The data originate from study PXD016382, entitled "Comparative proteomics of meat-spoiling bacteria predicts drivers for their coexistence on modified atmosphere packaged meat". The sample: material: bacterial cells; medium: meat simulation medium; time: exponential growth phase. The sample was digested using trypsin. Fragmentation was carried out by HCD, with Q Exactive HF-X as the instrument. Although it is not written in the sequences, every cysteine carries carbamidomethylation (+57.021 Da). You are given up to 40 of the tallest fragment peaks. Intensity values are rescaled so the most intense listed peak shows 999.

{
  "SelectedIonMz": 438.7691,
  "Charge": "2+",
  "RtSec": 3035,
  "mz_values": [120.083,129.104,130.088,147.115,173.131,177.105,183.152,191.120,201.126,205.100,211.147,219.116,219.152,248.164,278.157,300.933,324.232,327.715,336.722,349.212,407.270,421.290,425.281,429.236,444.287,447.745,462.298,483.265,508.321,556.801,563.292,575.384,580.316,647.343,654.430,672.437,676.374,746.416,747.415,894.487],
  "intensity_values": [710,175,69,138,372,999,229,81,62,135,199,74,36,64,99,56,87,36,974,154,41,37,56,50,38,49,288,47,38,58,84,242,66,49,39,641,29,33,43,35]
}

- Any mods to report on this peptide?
  No, none.

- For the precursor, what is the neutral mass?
  Result 875.524 Da; calc: (m/z − 1.00728) × 2.

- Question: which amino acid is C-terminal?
  Lysine [K].

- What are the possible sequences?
  GFPLLTTK - almost certain

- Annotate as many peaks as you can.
  120.083 [immonium F]; 129.104 [y1-18]; 130.088 [y1-17]; 147.115 [y1]; 177.105 [a2]; 183.152 [PL-28 internal]; 205.100 [b2]; 211.147 [PL internal]; 248.164 [y2]; 324.232 [PLL internal]; 327.715 [y6-18^2]; 336.722 [y6^2]; 349.212 [y3]; 425.281 [PLLT internal]; 444.287 [y4-18]; 462.298 [y4]; 575.384 [y5]; 654.430 [y6-18]; 672.437 [y6]

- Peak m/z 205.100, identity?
  Identity of m/z 205.100: b2 - the first 2 residues (GF), charge 1+.

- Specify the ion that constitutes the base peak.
  What appears at m/z 177.105 is a2, namely the first 2 residues (GF), charge 1+, minus CO.

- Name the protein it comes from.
  Thymidylate synthase (thyA, A0AB35G1W8, Leuconostoc gelidum), residues 45 to 52; number of other genes with the same peptide: 5.

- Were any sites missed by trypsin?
  Zero missed sites.